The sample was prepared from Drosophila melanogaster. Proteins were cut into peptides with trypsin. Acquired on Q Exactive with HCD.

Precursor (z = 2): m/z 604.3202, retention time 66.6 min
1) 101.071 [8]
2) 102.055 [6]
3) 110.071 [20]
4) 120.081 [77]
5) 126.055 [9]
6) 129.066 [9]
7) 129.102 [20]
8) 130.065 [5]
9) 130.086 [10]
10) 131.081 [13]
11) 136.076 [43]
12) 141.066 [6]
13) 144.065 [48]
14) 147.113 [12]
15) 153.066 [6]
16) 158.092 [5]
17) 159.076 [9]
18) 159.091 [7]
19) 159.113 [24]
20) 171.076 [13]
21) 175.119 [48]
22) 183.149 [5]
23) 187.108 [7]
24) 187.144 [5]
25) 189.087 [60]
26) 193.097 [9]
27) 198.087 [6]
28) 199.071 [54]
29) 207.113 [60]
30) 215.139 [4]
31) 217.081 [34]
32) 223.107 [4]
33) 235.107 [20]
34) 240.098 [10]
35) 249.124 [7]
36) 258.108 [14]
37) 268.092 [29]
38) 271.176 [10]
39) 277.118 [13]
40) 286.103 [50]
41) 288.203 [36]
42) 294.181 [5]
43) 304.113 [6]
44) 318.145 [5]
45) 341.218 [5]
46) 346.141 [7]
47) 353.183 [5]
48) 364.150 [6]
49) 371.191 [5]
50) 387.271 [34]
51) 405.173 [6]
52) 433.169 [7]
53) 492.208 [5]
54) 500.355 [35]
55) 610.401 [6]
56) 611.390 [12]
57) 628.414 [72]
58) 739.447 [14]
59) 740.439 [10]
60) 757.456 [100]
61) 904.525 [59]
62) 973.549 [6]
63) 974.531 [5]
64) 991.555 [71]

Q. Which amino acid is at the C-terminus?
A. Arginine (R).

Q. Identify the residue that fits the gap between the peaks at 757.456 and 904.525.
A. The residue mass of phenylalanine (F) is 147.068, which matches the gap of 147.069.

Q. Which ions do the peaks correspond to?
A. 757.456: y6; 120.081: imm. F; 628.414: y5; 991.555: y8; 207.113: int SF-CO; 189.087: a2; 904.525: y7; 199.071: b2-H2O; 286.103: b3-H2O; 175.119: y1; 288.203: y2; 500.355: y4; 217.081: b2; 387.271: y3; 235.107: int SF; 258.108: int EQ; 739.447: y6-H2O; 277.118: int FE; 611.390: y5-NH3; 271.176: y2-NH3; 240.098: int EQ-H2O; 101.071: imm. Q; 249.124: int FE-CO; 346.141: int SFE-H2O; 433.169: b4-H2O; 973.549: y8-H2O; 102.055: imm. E; 405.173: int FEQ; 304.113: b3; 364.150: int SFE; 974.531: y8-NH3; 492.208: int SFEQ; 158.092: y1-NH3; 353.183: int EQL-H2O; 371.191: int EQL; 341.218: int QLV

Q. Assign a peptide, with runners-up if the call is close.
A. DTSFEQLVLR [0.99]

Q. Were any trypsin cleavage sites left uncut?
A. Zero.

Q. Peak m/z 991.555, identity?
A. The ion at m/z 991.555 is y8, corresponding to the last 8 residues (SFEQLVLR), charge 1+.